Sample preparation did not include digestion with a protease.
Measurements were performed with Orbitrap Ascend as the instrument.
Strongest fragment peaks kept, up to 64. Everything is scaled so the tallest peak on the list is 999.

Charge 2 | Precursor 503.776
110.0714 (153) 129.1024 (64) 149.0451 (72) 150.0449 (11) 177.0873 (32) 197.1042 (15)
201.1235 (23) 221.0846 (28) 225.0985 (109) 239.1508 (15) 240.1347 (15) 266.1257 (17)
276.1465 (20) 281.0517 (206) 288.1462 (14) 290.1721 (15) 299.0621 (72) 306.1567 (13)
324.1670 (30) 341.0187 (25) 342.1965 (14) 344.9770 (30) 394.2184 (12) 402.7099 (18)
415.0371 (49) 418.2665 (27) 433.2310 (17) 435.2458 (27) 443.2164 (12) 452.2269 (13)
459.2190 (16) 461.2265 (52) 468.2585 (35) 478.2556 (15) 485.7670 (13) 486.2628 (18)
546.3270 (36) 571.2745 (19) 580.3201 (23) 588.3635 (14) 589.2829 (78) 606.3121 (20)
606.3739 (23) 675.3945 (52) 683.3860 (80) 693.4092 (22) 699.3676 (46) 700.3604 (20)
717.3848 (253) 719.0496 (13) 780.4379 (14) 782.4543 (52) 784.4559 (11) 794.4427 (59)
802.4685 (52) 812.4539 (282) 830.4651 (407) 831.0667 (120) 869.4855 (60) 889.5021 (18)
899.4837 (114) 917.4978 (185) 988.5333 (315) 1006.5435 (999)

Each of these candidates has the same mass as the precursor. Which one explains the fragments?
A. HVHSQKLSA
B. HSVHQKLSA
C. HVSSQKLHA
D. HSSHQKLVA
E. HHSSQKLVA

Chosen: B (HSVHQKLSA). Compare the matched b and y ions: 11 for A, 16 for B, 7 for C, 5 for D and 4 for E.

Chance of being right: 99%
Peak annotations: 1006.5435 [p], 830.4651 [b7], 812.4539 [b7-18], 717.3848 [b6], 917.4978 [b8], 110.0714 [imm H], 899.4837 [b8-18], 225.0985 [b2], 683.3860 [y6], 589.2829 [b5], 869.4855 [y8], 461.2265 [b4], 802.4685 [a7], 782.4543 [y7], 699.3676 [b6-18], 546.3270 [y5], 177.0873 [y2], 324.1670 [b3], 435.2458 [y8(2+)], 418.2665 [y4], 201.1235 [y4-17(2+)], 700.3604 [b6-17], 571.2745 [b5-18], 889.5021 [a8], 266.1257 [internal-HQ], 433.2310 [a4], 290.1721 [y3], 197.1042 [a2], 342.1965 [y6(2+)], 306.1567 [b3-18], 452.2269 [internal-SVHQ], 394.2184 [internal-HQK], 443.2164 [b4-18]